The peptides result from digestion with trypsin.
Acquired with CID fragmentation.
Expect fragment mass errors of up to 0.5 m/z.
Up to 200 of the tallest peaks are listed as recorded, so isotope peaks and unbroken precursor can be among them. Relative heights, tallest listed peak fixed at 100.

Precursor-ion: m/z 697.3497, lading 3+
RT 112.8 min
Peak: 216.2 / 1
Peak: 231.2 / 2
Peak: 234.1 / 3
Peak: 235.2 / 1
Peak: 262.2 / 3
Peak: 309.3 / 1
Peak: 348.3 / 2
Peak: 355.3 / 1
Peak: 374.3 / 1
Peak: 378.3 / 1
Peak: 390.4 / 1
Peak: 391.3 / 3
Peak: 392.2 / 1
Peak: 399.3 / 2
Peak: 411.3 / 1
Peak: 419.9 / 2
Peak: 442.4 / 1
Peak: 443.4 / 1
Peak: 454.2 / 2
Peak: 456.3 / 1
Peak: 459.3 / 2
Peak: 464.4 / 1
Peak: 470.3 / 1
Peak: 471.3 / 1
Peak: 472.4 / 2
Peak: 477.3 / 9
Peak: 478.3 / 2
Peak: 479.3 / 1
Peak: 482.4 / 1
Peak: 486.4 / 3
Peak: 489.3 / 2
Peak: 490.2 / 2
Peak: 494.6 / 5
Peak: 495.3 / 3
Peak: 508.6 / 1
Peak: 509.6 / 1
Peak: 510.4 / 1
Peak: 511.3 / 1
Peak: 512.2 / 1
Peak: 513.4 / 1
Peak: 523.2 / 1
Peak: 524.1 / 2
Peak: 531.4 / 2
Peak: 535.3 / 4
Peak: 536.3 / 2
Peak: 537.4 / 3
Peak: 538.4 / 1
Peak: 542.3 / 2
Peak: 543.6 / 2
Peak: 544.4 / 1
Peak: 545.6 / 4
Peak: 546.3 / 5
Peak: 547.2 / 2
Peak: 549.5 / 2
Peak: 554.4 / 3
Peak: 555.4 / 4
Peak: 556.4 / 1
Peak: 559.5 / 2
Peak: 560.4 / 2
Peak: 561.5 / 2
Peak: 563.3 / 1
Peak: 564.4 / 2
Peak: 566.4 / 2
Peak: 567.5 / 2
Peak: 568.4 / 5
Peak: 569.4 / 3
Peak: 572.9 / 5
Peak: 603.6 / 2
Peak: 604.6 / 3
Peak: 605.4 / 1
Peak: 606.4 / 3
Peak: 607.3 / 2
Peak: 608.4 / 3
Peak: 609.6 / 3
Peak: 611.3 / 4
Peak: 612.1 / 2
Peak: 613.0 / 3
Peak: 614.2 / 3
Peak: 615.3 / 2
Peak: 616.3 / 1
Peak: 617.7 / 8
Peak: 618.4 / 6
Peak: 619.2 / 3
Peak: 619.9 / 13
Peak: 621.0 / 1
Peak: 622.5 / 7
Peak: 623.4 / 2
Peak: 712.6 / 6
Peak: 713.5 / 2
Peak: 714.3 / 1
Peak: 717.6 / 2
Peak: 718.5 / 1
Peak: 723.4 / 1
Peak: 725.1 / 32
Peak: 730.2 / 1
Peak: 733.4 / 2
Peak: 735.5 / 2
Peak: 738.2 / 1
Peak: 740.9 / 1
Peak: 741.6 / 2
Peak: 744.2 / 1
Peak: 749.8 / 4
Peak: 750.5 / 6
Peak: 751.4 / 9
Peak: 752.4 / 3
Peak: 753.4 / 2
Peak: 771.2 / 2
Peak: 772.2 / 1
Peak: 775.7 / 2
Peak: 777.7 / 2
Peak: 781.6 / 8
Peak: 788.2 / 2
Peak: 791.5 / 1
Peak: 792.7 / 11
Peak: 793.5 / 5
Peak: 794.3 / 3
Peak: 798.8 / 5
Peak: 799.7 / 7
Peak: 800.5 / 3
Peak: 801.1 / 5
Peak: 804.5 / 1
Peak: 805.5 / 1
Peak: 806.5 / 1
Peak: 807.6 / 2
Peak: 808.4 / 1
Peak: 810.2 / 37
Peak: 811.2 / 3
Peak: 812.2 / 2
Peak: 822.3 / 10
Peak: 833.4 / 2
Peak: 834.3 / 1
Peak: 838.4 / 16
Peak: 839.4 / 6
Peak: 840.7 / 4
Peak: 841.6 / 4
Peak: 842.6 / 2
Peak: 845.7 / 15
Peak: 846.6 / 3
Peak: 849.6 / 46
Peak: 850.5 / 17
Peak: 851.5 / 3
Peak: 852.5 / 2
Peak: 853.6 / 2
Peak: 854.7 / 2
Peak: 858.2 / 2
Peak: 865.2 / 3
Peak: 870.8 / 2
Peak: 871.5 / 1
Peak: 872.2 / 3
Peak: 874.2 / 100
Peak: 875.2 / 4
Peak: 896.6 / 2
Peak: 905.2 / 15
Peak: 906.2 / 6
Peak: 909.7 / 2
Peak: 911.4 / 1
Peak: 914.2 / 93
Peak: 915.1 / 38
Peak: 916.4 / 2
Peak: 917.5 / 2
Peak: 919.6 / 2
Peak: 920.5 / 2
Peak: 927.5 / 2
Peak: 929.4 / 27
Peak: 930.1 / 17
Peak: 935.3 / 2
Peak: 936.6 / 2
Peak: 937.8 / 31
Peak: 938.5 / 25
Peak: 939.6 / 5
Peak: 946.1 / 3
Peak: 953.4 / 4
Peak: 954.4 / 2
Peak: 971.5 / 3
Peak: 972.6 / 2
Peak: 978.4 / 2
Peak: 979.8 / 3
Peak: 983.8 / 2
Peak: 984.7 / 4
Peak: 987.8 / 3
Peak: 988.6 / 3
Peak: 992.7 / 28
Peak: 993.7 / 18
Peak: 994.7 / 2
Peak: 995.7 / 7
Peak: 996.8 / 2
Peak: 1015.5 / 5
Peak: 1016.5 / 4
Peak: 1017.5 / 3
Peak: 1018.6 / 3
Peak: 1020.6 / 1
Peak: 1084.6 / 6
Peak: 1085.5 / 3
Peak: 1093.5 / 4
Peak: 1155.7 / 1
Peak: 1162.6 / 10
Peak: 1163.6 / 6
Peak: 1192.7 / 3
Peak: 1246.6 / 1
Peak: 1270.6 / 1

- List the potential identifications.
  NTQGAGIGLGHFVFVDEGGSK (confident, 99%)

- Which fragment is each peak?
  y2+ 234.1, y5+ 477.3, y8+ 838.4, y10+ 1084.6, y14++ 725.1, y15++ 781.6, y16++ 810.2, y17++ 845.7, y18++ 874.2, b5+ 472.4, b19++ or y19-H2O++ 929.4, y19++ or y9+ 937.8, y5+ iso1 478.3, y8+ iso1 839.4, y10+ iso1 1085.5

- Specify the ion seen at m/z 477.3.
  The ion observed at m/z 477.3 is y5+. It represents the last 5 residues (EGGSK), charge 1+.

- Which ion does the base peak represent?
  m/z 874.2 corresponds to y18++, i.e. the last 18 residues (GAGIGLGHFVFVDEGGSK), charge 2+.